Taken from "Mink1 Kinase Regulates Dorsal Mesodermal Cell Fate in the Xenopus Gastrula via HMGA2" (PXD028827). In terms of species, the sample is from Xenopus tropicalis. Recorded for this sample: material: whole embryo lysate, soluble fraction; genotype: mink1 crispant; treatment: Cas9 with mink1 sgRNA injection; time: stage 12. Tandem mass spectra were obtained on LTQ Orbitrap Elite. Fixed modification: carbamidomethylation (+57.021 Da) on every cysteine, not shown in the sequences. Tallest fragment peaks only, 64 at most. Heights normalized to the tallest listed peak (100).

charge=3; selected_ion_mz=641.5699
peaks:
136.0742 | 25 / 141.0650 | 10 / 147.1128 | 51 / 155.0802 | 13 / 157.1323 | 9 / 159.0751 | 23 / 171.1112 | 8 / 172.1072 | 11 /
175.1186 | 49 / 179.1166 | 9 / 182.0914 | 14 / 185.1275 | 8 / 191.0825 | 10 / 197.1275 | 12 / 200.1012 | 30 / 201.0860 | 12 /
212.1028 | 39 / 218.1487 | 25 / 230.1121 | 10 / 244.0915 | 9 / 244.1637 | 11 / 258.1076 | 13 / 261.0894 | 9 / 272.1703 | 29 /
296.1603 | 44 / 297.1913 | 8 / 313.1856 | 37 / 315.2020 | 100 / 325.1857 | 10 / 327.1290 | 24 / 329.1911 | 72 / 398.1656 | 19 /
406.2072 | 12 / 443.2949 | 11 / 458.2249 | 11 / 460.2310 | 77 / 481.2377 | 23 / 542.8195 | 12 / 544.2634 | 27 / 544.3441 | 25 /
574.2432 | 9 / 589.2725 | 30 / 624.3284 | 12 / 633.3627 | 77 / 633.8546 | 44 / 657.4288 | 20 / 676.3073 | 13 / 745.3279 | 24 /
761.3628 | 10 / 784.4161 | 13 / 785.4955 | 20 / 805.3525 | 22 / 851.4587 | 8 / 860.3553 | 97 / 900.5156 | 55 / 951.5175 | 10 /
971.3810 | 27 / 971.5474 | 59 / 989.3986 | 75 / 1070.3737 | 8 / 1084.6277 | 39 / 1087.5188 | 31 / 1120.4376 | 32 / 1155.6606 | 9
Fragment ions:
* 141.07 = b2-H2O
* 159.08 = b2
* 175.12 = y1
* 212.10 = b3-H2O
* 230.11 = b3
* 258.11 = int(AEG)
* 272.17 = y2
* 329.19 = y3
* 398.17 = b5-H2O
* 460.23 = y4
* 574.24 = b7
* 589.27 = y5
* 676.31 = y6
* 745.33 = y7-H3PO4
* 860.36 = y8-H3PO4
* 989.40 = y9-H3PO4
* 1120.44 = y10-H3PO4
Top hit: ASAEGASMMEDS[Phospho]SEMGPR
Conf.: 95%
Elemental formula: C70H116N21O34PS3 | Precursor error: -0.8 ppm | Share of listed intensity explained: 37% | Bonds covered: 9 of 17